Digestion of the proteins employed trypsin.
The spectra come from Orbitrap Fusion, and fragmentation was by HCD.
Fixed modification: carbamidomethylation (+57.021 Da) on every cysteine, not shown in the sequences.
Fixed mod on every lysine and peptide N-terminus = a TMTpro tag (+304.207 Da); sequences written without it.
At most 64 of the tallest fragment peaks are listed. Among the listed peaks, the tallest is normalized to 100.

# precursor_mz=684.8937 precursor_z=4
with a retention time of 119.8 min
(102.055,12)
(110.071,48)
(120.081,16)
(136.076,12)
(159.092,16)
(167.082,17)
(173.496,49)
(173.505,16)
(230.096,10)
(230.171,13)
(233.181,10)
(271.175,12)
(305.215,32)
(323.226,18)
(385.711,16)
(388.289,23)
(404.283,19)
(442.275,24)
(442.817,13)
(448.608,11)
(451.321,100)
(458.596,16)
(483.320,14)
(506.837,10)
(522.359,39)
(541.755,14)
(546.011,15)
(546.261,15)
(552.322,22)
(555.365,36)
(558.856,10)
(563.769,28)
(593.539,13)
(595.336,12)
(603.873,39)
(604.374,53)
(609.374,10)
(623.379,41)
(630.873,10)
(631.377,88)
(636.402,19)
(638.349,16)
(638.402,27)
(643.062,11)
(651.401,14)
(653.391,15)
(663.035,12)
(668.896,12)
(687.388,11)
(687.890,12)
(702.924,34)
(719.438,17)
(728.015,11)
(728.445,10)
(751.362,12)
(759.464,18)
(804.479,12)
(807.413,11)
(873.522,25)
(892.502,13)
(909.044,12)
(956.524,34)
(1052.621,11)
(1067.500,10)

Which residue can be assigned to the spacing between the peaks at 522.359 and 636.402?
The gap is 114.043, which matches asparagine (N), residue mass 114.043.

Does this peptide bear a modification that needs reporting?
Yes, it bears oxidation on M13.

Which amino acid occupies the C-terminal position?
Lysine, K.

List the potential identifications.
DLKPENVLLDAHM(ox)NAK (99%)

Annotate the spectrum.
102.055 imm. E, 110.071 imm. H, 305.215 intact tag, 451.321 y1, 483.320 b3^2, 522.359 y2, 636.402 y3, 653.391 b6^2, 668.896 parent-CH4SO^4, 702.924 b7^2, 719.438 y4-CH4SO, 759.464 b8^2, 873.522 b10^2, 909.044 b11^2

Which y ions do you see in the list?
y1, y2 and y3.

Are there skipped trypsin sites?
Missed sites: 0.

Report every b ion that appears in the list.
b3, b6, b7, b8, b10 and b11.